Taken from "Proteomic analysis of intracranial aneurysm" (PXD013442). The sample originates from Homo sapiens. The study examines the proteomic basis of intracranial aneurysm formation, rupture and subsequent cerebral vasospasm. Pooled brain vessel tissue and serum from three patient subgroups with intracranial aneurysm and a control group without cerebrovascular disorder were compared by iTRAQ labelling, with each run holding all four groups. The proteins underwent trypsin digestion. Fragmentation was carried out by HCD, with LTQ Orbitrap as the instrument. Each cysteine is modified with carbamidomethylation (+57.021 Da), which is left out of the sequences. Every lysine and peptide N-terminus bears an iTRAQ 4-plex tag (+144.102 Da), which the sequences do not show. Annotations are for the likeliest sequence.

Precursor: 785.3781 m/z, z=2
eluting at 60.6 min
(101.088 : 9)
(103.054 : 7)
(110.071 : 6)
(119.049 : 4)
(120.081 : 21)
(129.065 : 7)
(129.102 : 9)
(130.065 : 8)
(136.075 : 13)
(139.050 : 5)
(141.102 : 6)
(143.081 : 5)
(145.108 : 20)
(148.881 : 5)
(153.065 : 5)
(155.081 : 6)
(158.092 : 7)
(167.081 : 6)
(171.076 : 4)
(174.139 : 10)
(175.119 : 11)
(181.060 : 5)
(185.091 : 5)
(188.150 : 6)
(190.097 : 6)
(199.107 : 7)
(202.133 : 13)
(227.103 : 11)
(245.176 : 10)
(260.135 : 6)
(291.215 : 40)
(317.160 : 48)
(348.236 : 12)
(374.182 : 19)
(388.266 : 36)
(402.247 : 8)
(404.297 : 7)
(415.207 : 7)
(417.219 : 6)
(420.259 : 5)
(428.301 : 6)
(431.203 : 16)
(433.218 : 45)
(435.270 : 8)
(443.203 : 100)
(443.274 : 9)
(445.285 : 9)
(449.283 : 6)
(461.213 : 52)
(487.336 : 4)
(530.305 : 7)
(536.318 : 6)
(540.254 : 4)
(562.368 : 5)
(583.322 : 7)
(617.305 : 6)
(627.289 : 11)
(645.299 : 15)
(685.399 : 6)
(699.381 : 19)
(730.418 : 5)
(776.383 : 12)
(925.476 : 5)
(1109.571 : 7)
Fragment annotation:
120.081: Imm-F
136.075: Imm-Y
158.092: y1-NH3
167.081: internal SP-H2O
174.139: a1
175.119: y1
185.091: internal SP
199.107: internal PE-CO
202.133: b1
227.103: internal PE
317.160: b2
374.182: b3
433.218: a4
435.270: y3
443.203: b4-H2O
461.213: b4
536.318: y4
540.254: b5-H2O
617.305: a6
627.289: b6-H2O
645.299: b6
699.381: y5
776.383: prec-H2O++
925.476: y7
1109.571: y9
Sequences that fit:
  GDGSPSPEYTLFR, probability 0.90
Theoretical neutral mass: 1568.7593 Da
Precursor mass error: -11.2 ppm
Share of listed intensity explained: 58%
Source protein: Basal cell adhesion molecule (BCAM, P50895)
Protein positions: 293-305
Organism: Homo sapiens
Observed mass: 1568.742 Da
Residues whose order the peaks leave open: P5-S6, P7-E8, L11-F12